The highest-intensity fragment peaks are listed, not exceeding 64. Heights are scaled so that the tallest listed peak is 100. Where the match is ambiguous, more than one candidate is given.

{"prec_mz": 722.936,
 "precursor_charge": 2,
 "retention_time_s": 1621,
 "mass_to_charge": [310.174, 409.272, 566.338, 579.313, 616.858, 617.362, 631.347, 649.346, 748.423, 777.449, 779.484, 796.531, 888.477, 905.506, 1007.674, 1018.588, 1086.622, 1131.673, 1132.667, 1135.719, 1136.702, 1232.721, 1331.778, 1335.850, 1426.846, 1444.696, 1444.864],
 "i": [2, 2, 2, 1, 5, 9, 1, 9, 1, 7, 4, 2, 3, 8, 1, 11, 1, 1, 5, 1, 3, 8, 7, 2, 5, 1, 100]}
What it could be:
1. IVTILQKPLEYK [almost certain]
Molecular formula: C69H117N15O18; Calculated mass: 1443.8701 Da; Protein match: 40S ribosomal protein S18 (PDIGIT_LOCUS9665, A0A9W4XWT8); Residues: 106-117; Measured neutral mass: 1443.857 Da
Fragment matches: {"parent": 1444.864, "y8": 1018.588, "y5": 649.346, "y7": 905.506, "y10": 1232.721, "y11": 1331.778, "y6": 777.449, "y10²⁺": 616.858, "y7-NH3": 888.477, "y9²⁺": 566.338, "b7": 796.531, "y2": 310.174, "y5-H2O": 631.347, "y9": 1131.673, "b10": 1135.719}

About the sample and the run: The sample material stems from Periconia digitata. Recorded for this sample: strain: Y3 (CNCM I-4278); material: mycelium. The peptides come from proteins digested with trypsin. Acquisition instrument: timsTOF Pro.